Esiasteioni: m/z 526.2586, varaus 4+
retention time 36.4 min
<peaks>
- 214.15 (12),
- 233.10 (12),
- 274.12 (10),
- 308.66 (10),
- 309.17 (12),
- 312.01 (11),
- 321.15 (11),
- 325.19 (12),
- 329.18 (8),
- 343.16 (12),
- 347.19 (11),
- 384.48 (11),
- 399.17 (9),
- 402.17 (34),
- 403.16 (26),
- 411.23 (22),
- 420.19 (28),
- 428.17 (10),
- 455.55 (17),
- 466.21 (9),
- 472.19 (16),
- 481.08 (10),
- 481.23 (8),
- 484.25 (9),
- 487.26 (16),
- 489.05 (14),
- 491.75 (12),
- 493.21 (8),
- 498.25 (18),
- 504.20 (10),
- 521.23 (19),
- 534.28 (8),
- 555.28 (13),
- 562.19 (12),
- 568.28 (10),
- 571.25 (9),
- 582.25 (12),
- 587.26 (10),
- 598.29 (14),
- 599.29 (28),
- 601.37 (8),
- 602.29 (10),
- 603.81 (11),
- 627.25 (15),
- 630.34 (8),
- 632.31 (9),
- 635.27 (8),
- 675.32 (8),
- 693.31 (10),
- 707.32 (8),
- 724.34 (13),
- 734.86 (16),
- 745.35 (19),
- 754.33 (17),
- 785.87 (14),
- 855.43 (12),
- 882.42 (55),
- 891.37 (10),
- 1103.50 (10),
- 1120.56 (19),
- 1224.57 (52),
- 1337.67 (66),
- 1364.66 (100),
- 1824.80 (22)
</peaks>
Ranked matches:
* QYQITMLDNLHNFHEAK	98%
PTMs: none
Elemental formula: C93H140N26O28S
Calculated mass: 2101.0051 Da
Error: +0.1 ppm
Share of listed intensity explained: 35%
Neutral mass: 2101.005 Da
Fragment ions: {"347.19": "y3", "484.25": "y4", "745.35": "y6", "882.42": "y7", "498.25": "y8(2+)", "555.28": "y9(2+)", "1224.57": "y10", "1337.67": "y11", "734.86": "y12(2+)", "420.19": "b3", "329.18": "y3-H2O", "274.12": "b2-H2O", "402.17": "b3-H2O", "403.16": "b3-NH3", "399.17": "internal-HNF"}

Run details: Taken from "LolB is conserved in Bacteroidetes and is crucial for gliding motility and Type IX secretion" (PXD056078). Sampled organism(s): Flavobacterium johnsoniae. Digested with trypsin. Instrument of acquisition: timsTOF Pro.